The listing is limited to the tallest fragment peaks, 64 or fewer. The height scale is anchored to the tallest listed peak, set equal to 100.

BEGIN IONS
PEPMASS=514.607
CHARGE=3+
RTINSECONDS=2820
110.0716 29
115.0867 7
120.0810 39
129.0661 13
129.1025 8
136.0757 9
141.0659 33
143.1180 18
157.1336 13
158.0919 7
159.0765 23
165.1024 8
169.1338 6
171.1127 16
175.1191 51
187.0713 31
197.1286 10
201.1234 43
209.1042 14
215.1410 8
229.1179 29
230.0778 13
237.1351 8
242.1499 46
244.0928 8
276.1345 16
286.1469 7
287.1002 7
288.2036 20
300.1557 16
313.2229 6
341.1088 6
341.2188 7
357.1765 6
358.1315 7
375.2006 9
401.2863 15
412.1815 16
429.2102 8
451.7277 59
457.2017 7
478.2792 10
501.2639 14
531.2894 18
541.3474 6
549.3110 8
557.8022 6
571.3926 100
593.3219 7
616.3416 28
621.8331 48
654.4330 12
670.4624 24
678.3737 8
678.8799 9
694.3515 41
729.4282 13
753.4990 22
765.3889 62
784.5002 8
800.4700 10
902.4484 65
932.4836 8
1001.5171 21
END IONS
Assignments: y1 +R (175.1191), y3 +AE (375.2006), y5 +GV (531.2894), y6 +Y (694.3515), y7 +A (765.3889), y8 +H (902.4484), y8++ (451.7277), y9 +V (1001.5171), y9++ (501.2639), y10++ +L (557.8022), y11++ +A (593.3219), y12++ +G (621.8331), y13++ +I (678.3737), b2 +AD (187.0713), b3 +I (300.1557), b4 +G (357.1765), y1-NH3 (158.0919), a2 (159.0765), int. GA (129.0661), int. IG-CO (143.1180), int. IG (171.1127), int. DI-CO (201.1234), int. HA (209.1042), int. DI (229.1179), int. VH (237.1351), int. IGA (242.1499), int. GALV (341.2188), imm(H) (110.0716), imm(Y) (136.0757), y13++ 13C (678.8799)
Possible peptides: {"ADIGALVHAYGVAER": 0.99}
Modifications: none; Formula: C68H108N20O21; Theoretical neutral mass: 1540.7998 Da; Intensity explained: 59%; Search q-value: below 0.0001; Source protein: GTP pyrophosphokinase ( ATP:GTP 3'-pyrophosphotransferase ppGpp synthetase I (P)ppGpp synthetase) (relA2, Q0RNT9); Position in protein: 80-94; Organism: Frankia alni; Neutral mass: 1540.799 Da; Residues the ladder does not order: A1-D2, G11-V12, A13-E14

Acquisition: Taxonomy: Frankia alni ACN14a. Conditions of this sample: strain: ACN14a. For digestion, trypsin was used. The peptides were measured on Q Exactive.